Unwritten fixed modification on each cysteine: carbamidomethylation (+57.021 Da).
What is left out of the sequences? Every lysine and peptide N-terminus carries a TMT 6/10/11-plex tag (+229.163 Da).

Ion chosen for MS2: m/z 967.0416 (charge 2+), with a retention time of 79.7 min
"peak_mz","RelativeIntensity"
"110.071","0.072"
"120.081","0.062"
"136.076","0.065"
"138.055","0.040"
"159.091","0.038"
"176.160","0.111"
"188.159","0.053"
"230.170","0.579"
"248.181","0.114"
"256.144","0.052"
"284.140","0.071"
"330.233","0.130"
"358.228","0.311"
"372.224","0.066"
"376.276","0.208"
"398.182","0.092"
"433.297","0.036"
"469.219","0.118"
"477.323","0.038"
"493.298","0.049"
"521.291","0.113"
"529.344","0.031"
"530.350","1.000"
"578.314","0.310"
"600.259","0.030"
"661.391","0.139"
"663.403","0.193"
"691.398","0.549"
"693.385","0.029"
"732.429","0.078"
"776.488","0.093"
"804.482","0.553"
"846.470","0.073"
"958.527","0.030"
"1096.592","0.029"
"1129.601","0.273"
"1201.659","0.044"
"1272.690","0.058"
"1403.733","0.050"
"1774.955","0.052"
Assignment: QYGLLPWNAMPGK 99%
Error: -0.6 ppm; Cleavages seen: 11 of 12; Organism: Oreochromis niloticus; Neutral mass: 1932.069 Da
Explained peaks: 136.076 = immonium Y, 159.091 = immonium W, 230.170 = tag ion, 256.144 = internal-PW-28, 284.140 = internal-PW, 330.233 = a1, 358.228 = b1, 376.276 = y1, 398.182 = internal-PWN, 433.297 = y2, 469.219 = internal-PWNA, 493.298 = a2, 521.291 = b2, 530.350 = y3, 578.314 = b3, 600.259 = internal-PWNAM, 661.391 = y4, 663.403 = a4, 691.398 = b4, 732.429 = y5, 776.488 = a5, 804.482 = b5, 846.470 = y6, 958.527 = precursor-17^2+, 1129.601 = y8, 1201.659 = b8, 1272.690 = b9, 1403.733 = b10

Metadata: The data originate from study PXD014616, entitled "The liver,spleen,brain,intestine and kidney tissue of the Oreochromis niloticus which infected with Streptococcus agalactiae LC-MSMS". The sample comes from Oreochromis niloticus niloticus. The sample: fraction: 10. The protease here was trypsin. The instrument was Q Exactive, and the fragmentation method was HCD.